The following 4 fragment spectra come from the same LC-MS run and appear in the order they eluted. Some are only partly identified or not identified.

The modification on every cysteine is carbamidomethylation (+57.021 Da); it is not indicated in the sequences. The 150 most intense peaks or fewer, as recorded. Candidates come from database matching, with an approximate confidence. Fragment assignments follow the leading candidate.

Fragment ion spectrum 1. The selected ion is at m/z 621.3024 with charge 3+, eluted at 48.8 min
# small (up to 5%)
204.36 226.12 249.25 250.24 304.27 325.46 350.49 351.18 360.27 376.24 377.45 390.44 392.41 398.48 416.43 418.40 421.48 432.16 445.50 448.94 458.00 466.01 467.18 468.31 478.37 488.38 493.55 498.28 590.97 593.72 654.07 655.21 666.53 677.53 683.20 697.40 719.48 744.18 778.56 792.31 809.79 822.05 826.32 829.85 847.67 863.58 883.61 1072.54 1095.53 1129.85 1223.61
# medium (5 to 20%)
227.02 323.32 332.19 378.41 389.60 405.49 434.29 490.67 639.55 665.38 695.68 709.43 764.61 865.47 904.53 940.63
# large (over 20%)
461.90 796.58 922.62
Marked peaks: no ion series assigned
Proposed peptide: none found

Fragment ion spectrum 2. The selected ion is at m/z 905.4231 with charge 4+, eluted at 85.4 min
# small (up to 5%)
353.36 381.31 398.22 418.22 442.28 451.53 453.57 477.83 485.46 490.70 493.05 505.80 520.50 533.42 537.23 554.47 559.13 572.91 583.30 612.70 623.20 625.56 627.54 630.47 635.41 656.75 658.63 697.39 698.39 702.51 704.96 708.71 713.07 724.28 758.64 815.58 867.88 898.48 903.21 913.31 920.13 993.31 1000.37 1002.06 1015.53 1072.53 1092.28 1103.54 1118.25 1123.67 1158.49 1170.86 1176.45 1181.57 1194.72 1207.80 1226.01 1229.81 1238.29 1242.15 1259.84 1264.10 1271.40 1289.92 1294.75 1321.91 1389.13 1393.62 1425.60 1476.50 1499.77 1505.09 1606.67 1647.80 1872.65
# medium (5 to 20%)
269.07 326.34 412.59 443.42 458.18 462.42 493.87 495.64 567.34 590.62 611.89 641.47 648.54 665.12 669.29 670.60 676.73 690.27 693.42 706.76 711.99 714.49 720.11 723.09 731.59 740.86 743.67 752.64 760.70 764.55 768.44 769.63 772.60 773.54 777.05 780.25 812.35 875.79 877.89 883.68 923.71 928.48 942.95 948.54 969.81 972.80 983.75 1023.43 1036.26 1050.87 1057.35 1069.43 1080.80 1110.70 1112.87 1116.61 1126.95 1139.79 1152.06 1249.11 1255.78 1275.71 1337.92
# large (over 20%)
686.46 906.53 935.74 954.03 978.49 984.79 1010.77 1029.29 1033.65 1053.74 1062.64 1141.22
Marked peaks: no ion series assigned
Proposed peptide: not identified

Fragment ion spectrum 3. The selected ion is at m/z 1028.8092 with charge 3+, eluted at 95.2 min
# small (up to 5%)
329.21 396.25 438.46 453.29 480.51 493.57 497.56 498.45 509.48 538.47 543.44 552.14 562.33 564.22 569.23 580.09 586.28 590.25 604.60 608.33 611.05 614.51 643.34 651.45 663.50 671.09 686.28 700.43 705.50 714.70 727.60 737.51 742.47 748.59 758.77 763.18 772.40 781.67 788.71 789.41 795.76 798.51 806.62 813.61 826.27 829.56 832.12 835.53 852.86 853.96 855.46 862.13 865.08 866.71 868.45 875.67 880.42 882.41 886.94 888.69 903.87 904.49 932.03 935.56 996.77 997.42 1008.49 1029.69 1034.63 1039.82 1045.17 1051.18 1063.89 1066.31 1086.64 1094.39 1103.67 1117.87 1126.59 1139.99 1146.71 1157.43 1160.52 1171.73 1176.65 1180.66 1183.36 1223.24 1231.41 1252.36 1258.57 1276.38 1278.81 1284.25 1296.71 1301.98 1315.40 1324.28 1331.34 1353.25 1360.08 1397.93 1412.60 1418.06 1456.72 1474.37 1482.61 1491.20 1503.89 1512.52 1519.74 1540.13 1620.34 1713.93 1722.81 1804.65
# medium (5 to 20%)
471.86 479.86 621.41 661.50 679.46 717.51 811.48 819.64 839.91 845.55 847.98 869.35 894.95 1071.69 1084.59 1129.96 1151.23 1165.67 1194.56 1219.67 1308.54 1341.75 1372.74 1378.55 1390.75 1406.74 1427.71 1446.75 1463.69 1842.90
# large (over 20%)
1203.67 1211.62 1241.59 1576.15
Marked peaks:
* 717.51 = y7
* 845.55 = y9
* 471.86 = y10 2+
* 1071.69 = y11
* 1241.59 = y13
* 621.41 = y13 2+
* 1427.71 = y15
* 811.48 = y17 2+
* 839.91 = y18 2+
* 1203.67 = y25 2+
* 1324.28 = y28 2+
* 1372.74 = y29 2+
* 608.33 = b7
* 679.46 = b8
* 1278.81 = b14
* 1406.74 = b15
* 1463.69 = b16
* 661.50 = b8-H2O
* 651.45 = a8
Proposed peptide: GLP[Oxidation]GPP[Oxidation]GAP[Oxidation]GPQGFQGPPGEP[Oxidation]GEPGASGPM[Oxidation]GPR
Confidence: possible, 45%
Lower-ranked matches: GLP[Oxidation]GPP[Oxidation]GAPGP[Oxidation]QGFQGPPGEP[Oxidation]GEPGASGP[Oxidation]MGPR (unlikely, 10%); GLP[Oxidation]GPP[Oxidation]GAPGP[Oxidation]QGFQGPPGEP[Oxidation]GEPGASGPM[Oxidation]GPR (unlikely, 10%); GLP[Oxidation]GPP[Oxidation]GAPGP[Oxidation]QGFQGPPGEP[Oxidation]GEP[Oxidation]GASGPMGPR (unlikely, 5%)

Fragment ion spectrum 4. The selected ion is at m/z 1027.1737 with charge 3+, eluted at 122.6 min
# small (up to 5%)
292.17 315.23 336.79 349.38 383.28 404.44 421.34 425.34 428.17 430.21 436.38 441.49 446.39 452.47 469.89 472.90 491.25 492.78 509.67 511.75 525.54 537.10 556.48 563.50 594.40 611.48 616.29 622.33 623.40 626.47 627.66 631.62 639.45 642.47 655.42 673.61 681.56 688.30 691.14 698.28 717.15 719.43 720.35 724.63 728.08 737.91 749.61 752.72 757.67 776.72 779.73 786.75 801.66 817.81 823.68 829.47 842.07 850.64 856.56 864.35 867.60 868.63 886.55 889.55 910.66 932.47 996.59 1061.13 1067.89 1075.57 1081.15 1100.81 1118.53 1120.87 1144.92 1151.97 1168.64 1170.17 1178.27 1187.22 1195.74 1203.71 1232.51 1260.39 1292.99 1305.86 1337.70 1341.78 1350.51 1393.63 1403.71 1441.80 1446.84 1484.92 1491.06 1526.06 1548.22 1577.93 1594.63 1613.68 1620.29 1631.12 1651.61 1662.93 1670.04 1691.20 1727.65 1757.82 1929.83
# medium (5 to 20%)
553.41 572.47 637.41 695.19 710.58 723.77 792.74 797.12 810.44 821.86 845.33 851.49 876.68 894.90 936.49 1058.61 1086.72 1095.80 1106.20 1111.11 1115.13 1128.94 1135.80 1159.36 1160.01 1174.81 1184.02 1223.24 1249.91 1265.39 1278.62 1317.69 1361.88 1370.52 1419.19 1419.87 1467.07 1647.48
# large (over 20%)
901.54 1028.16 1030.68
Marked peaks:
* 430.21 = y4
* 810.44 = y8
* 867.60 = y9
* 556.48 = y11 2+
* 1168.64 = y12
* 1419.87 = y15
* 710.58 = y15 2+
* 845.33 = y18 2+
* 901.54 = y19 2+
* 1086.72 = y23 2+
* 1115.13 = y24 2+
* 1370.52 = y29 2+
* 537.10 = b6
* 594.40 = b7
* 851.49 = b9
* 1278.62 = b14
* 1135.80 = b25 2+
* 1184.02 = b26 2+
* 1467.07 = b32 2+
* 996.59 = y10-H2O
* 868.63 = y9 isotope
Proposed peptide: GIP[Oxidation]GPVGEQGLP[Oxidation]GSP[Oxidation]GPDGPPGPM[Oxidation]GPP[Oxidation]GLP[Oxidation]GLK
Confidence: unlikely, 25%
Lower-ranked matches: GIP[Oxidation]GPVGEQGLP[Oxidation]GSPGP[Oxidation]DGPP[Oxidation]GPMGPP[Oxidation]GLP[Oxidation]GLK (unlikely, 5%)

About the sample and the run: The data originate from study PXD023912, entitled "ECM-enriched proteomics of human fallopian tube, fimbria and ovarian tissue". Species sampled: Homo sapiens. Conditions of this sample: material: ovary; clinical group: healthy; extract: ECM-enriched fraction. The protease here was trypsin. Instrument used: Q Exactive. Fragment masses are of low resolution, good to about 0.5 m/z.